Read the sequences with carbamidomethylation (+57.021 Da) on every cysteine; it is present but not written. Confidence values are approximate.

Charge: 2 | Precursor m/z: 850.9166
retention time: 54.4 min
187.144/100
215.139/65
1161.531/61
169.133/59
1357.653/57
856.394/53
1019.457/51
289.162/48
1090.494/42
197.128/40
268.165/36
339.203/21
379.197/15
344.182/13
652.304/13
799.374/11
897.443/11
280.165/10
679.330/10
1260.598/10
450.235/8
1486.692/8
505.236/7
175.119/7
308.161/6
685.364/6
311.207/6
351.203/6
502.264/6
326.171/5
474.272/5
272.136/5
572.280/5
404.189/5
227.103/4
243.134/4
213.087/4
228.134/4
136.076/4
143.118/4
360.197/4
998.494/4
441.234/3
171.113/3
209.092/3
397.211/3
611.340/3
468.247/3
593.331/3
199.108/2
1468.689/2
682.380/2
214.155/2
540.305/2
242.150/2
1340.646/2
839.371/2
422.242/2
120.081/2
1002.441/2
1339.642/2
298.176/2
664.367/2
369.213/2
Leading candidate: TLEPVAAYGFFTDNR
Confidence: 99%
Lower-ranked matches: none in contention
Modifications: none; Calculated monoisotopic mass: 1699.8206 Da; Mass error: -1.1 ppm; Cleavages seen: 13 of 14; Neutral mass: 1699.819 Da; Stretches of unproven order: T1-L2
Ions assigned: 120.081 immonium F | 136.076 immonium Y | 143.118 int. VA-CO | 171.113 int. VA | 175.119 y1 | 187.144 a2 | 197.128 b2-H2O | 199.108 int. EP-CO | 209.092 int. EP-H2O | 215.139 b2 | 227.103 int. EP | 242.150 int. VAA | 243.134 int. LE | 268.165 int. PVA | 272.136 y2-NH3 | 289.162 y2 | 326.171 b3-H2O | 339.203 int. PVAA | 344.182 b3 | 397.211 int. EPVA | 404.189 y3 | 441.234 b4 | 502.264 int. PVAAY | 505.236 y4 | 540.305 b5 | 593.331 b6-H2O | 611.340 b6 | 652.304 y5 | 664.367 b7-H2O | 679.330 y12 2+ | 682.380 b7 | 799.374 y6 | 839.371 y7-NH3 | 856.394 y7 | 1002.441 y8-NH3 | 1019.457 y8 | 1090.494 y9 | 1161.531 y10 | 1260.598 y11 | 1339.642 y12-H2O | 1340.646 y12-H2O 13C | 1357.653 y12 | 1468.689 y13-H2O | 1486.692 y13

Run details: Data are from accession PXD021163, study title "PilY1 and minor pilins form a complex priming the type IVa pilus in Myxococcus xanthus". Sample source (organism): Myxococcus xanthus DK 1622. Conditions of this sample: strain: DK1622 derivative. Digestion was done with trypsin. MS used: Q Exactive.